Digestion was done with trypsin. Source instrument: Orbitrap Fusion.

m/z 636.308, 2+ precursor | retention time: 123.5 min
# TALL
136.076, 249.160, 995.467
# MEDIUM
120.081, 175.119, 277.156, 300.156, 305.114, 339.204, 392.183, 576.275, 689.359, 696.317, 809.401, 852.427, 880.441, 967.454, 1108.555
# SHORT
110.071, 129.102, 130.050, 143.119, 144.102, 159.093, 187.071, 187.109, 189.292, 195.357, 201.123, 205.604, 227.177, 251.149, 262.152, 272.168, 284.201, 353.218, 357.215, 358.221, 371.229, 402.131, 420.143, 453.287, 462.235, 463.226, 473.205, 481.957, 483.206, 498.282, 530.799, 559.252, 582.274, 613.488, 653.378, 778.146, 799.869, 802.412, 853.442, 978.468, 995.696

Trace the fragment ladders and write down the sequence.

The neutral mass calculated from the precursor m/z 636.308 and charge 2+ is 1270.601 Da.

Beginning at water plus a proton (19.018), read the y ions from the C-terminus:
y1 175.119: +156.101 = R
y3 483.206: +308.087 = a mass that would fit C(+58.01) + F
y4 582.274: +99.068 = V
y5 696.317: +114.043 = N
y6 809.401: +113.084 = L/I
y7 880.441: +71.040 = A
y8 995.467: +115.026 = D
y9 1108.555: +113.088 = L/I
Subtracting the last y ion from MH+: 163.05 = Y

For the b series, read from the N-terminus and start from a proton (1.007):
b2 277.156: +276.149 = a mass that would fit L/I + Y
b3 392.183: +115.027 = D
b4 463.226: +71.043 = A

Putting the steps together: YLDALNV<gap 308.087>R. This is not a full sequence. L is written for L/I.

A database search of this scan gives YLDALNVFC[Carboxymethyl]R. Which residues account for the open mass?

308.087: FC[Carboxymethyl], 308.083 by calculation
Its calculated mass is 1270.602 Da, and the precursor gives 1270.601.

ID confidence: 0.99
Peaks accounted for: y8 995.467, Imm-Y 136.076, a2 249.160, y5 696.317, y6 809.401, y7 880.441, Imm-F 120.081, y1 175.119, b3 392.183, b2 277.156, int LDA 300.156, y9 1108.555, y4 582.274, y3 483.206, b4 463.226, int DA 187.071